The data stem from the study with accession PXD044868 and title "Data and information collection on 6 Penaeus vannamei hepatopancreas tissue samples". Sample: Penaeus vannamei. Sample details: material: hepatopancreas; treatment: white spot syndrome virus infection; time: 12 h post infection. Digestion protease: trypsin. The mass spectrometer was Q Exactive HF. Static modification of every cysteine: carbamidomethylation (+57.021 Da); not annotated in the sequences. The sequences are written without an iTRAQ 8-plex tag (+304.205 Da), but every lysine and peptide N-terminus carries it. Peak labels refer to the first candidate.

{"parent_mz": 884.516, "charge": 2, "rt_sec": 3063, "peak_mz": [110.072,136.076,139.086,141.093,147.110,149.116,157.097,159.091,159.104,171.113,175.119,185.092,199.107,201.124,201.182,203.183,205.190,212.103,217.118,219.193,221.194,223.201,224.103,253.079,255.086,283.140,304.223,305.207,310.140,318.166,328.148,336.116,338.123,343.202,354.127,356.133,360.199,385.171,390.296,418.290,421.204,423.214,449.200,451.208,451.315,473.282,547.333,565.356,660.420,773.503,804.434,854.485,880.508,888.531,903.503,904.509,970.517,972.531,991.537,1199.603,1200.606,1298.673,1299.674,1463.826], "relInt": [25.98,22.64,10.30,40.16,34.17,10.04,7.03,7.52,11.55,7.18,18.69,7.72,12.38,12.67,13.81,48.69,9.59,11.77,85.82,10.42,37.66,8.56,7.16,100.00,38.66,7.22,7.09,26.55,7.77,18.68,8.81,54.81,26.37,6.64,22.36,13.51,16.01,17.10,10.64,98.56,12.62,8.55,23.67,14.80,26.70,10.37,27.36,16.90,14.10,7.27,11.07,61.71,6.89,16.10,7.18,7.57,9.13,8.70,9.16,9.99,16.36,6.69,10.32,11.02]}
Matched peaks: y1 451.32 | y2 565.36 | y5 880.51 | b1 418.29 | b2 547.33 | b3 660.42 | b4 773.50 | b5 888.53 | a1 390.30
Top hit: LEILDLSDNK, 99%
Modified residues: only the fixed ones | Formula: C64[13C]14H134N18[15N]2O25 | Calculated mass: 1767.0239 Da | Bond coverage: 7 of 9 | Order not shown by the fragments: L6-D8